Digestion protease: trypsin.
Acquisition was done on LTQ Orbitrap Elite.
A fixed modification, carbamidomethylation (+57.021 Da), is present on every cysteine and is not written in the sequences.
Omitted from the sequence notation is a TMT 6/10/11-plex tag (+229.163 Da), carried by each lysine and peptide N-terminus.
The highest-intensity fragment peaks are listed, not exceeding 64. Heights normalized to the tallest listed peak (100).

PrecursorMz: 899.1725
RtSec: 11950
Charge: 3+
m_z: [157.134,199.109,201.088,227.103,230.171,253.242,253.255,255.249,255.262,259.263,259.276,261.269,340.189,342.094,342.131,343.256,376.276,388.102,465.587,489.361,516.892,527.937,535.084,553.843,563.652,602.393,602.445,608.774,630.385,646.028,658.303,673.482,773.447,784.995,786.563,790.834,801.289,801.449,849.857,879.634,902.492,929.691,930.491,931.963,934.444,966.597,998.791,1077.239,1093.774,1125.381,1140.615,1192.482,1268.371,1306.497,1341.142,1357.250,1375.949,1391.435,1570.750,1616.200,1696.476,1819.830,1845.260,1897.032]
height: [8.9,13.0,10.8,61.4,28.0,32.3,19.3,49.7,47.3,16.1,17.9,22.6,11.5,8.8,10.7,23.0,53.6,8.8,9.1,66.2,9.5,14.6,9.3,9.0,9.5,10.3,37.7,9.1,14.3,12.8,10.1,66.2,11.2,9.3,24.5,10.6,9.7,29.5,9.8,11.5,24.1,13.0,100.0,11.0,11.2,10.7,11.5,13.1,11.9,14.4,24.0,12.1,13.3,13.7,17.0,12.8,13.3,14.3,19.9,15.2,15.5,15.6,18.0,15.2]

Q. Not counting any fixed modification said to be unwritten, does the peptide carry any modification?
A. No, there is none to report.

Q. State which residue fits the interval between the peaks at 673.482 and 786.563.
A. The residue matching the gap of 113.081 is leucine or isoleucine (L/I), residue mass 113.084.

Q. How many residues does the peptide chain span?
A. 20 amino acid residues.

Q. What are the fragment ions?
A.
376.276  y1 +K
489.361  y2 +I
602.445  y3 +I
673.482  y4 +A
786.563  y5 +L
343.256  b1 +L
630.385  b3 +WT
801.449  b5 +GN
930.491  b6 +E
1140.615  b8 +PL
1570.750  b12
602.393  a3
773.447  a5
902.492  a6
340.189  int. EPL
342.131  int. DPE
230.171  whole tag

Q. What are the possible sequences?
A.
#1 LWTGNEPLAEDDPEILAIIK - near certain

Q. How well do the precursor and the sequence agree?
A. Calculation gives m/z 899.1701, hence an error of +2.6 ppm.

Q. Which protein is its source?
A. Serine hydroxymethyltransferase (MGAL_10B048734, A0A8B6GKD8), residues 23 to 42.